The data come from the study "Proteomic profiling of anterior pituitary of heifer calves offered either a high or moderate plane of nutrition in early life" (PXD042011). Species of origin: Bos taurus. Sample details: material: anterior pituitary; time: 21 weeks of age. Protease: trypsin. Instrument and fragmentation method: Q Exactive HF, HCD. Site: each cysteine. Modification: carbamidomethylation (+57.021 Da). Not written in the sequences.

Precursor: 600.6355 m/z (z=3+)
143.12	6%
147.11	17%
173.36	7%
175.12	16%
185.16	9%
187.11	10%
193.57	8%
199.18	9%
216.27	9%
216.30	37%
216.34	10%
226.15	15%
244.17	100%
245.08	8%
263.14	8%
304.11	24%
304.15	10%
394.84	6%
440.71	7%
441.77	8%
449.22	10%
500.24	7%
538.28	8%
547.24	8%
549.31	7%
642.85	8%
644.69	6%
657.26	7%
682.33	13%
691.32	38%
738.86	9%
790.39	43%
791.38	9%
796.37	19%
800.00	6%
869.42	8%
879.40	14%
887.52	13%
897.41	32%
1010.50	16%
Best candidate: RFSFSGNTLVSSSADPK, very high
Molecular formula: C78H122N22O27
Calculated mass: 1798.8850 Da
Species: Bos taurus
Neutral mass: 1798.885 Da
Fragment matches:
mz,ion
147.11,y1
244.17,y2
691.32,y7
790.39,y8
538.28,b4
682.33,b6
796.37,b7
897.41,b8
449.22,b8^2
1010.50,b9
226.15,y2-18
500.24,y5-17
304.15,b5-18^2
879.40,b8-18
187.11,internal VS